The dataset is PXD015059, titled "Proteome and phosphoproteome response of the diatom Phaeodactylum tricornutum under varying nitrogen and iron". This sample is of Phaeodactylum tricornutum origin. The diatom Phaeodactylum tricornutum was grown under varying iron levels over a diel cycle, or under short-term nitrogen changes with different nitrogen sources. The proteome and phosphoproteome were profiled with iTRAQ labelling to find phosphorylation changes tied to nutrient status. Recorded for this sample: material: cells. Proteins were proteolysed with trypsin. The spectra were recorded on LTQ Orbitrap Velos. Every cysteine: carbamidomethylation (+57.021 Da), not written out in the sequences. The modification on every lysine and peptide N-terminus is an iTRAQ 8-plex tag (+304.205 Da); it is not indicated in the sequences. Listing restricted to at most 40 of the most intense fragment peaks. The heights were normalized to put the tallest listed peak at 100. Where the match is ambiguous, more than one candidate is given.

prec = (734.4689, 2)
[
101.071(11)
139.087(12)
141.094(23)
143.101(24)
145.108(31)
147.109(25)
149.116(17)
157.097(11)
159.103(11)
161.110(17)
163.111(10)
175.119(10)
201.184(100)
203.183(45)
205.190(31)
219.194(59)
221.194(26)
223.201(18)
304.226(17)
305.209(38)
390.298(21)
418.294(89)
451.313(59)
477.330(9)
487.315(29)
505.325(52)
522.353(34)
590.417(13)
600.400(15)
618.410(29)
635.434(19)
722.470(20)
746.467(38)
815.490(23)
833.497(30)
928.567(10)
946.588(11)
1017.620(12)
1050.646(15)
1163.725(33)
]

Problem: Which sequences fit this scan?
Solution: LSLQSLAK (confidence 0.99)

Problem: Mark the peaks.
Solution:
Imm-Q 101.071
intact tag 305.209
a1 390.298
b1 418.294
y1 451.313
a2 477.330
b2-H2O 487.315
b2 505.325
y2 522.353
a3 590.417
b3-H2O 600.400
b3 618.410
y3 635.434
y4 722.470
b4 746.467
b5-H2O 815.490
b5 833.497
b6-H2O 928.567
b6 946.588
b7 1017.620
y7 1050.646

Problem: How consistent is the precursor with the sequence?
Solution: Compared with the calculated m/z (734.4714), the error amounts to -3.4 ppm.

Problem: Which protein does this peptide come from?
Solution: CBS domain-containing protein (PHATRDRAFT_37368, B7G2W3), residues 248 to 255.